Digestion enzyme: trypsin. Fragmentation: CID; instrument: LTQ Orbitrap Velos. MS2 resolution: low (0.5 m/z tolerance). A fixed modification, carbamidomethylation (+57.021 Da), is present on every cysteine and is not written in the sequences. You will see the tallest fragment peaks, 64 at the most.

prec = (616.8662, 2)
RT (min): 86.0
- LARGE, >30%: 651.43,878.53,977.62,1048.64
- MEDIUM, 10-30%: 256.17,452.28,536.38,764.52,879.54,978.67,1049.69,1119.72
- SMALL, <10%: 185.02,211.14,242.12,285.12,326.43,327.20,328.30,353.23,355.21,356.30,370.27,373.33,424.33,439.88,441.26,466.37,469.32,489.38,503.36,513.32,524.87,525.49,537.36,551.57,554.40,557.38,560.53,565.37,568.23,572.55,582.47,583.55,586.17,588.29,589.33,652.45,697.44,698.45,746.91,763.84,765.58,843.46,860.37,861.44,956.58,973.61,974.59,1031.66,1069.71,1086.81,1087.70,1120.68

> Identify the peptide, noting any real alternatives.
IAAVNLDYLIK [almost certain]

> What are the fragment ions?
373.33 → y3
536.38 → y4
651.43 → y5
764.52 → y6
878.53 → y7
439.88 → y7++
977.62 → y8
489.38 → y8++
1048.64 → y9
524.87 → y9++
1119.72 → y10
560.53 → y10++
185.02 → b2
256.17 → b3
355.21 → b4
469.32 → b5
582.47 → b6
697.44 → b7
973.61 → b9
1031.66 → y9-NH3
452.28 → b5-NH3
565.37 → b6-NH3
843.46 → b8-NH3
956.58 → b9-NH3
1069.71 → b10-NH3
327.20 → a4
537.36 → y4 M+1
583.55 → b6 M+1
652.45 → y5 M+1
698.45 → b7 M+1
765.58 → y6 M+1
879.54 → y7 M+1
974.59 → b9 M+1
978.67 → y8 M+1
1049.69 → y9 M+1
1120.68 → y10 M+1

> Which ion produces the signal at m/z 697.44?
The peak at m/z 697.44 is assigned to b7, which represents the first 7 residues (IAAVNLD), charge 1+.

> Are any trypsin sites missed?
No missed cleavages.